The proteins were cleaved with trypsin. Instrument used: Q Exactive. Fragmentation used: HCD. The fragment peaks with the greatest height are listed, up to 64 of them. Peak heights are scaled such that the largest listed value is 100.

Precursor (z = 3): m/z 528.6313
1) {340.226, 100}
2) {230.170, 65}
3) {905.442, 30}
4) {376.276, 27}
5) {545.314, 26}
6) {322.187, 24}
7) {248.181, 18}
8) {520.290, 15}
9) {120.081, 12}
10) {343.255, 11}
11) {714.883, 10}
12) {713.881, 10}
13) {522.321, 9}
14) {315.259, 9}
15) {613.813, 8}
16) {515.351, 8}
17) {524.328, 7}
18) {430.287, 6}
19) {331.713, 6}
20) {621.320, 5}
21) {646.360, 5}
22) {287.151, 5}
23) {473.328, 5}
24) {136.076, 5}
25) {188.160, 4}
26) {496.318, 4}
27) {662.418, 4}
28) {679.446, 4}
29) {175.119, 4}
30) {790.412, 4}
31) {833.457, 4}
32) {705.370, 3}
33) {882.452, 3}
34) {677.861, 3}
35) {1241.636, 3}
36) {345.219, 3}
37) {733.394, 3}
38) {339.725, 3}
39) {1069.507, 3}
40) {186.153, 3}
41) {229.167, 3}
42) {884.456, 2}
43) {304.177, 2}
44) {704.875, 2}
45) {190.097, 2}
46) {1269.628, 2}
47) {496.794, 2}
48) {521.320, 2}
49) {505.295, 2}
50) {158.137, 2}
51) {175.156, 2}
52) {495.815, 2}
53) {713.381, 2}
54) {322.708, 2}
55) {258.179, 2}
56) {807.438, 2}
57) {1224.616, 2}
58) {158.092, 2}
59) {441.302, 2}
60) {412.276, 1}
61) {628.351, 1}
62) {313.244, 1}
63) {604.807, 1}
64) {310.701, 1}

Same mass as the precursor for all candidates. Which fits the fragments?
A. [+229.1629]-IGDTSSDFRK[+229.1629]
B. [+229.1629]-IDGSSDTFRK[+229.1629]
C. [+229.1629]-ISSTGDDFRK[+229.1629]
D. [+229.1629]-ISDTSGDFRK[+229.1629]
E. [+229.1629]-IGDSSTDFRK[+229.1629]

Option: D; peptide: [+229.1629]-ISDTSGDFRK[+229.1629].

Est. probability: 0.99
Fragment matches:
ion	m/z
immonium F	120.081
intact tag	230.170
y2-NH3++	258.179
int FR	304.177
a1	315.259
y3-NH3++	331.713
y3++	340.226
b1	343.255
y1	376.276
b2-H2O	412.276
b2	430.287
y2-NH3	515.351
y7++	520.290
b3	545.314
b9++	604.807
y9++	621.320
b4-H2O	628.351
b4	646.360
y3-NH3	662.418
y3	679.446
b5	733.394
b6	790.412
b7	905.442
y9-NH3	1224.616
y9	1241.636